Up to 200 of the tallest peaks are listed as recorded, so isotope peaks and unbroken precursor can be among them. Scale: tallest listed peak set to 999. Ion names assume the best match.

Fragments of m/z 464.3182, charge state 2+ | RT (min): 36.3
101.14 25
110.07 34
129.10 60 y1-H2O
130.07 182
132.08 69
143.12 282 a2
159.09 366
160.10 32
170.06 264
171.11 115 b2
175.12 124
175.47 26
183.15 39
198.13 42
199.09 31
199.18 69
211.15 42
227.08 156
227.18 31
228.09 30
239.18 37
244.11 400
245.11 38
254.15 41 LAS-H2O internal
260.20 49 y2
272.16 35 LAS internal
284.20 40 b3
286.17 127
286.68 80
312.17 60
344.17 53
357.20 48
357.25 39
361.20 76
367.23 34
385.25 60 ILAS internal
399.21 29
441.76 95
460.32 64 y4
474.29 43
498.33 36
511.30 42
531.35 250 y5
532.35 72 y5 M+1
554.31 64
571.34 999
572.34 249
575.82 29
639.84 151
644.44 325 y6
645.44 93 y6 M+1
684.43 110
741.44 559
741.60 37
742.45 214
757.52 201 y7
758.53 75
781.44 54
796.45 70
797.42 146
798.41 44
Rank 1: GLILASLLK, 0.99
Mods: none
Precursor error: +5.8 ppm
Bonds covered: 5 of 8
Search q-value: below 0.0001
Protein: Helicase SWF/SNF-related protein (DEACI_1878, A0A8S0Y2V0)
Residues: 689-697
Organism: Acididesulfobacillus acetoxydans
Measured neutral mass: 926.622 Da
Residues whose order the peaks leave open: G1-L2, S6-L7, L8-K9
Probably co-isolated: WGLPIWR (2+), giving 175.12 y1; 244.11 b2; 361.20 y2; 474.29 y3; 571.34 y4; 684.43 y5; 741.44 y6

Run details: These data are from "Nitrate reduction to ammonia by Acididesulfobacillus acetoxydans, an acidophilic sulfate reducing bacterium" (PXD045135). The origin of the sample is Acididesulfobacillus acetoxydans. Sample details: strain: DSM 29876; material: cells; medium: anoxic basal medium with glycerol and yeast extract; time: mid-exponential phase; treatment: nitrate as electron acceptor (20 mM nitrate). Digest: trypsin. Spectra were recorded on Orbitrap Exploris 480 using HCD fragmentation.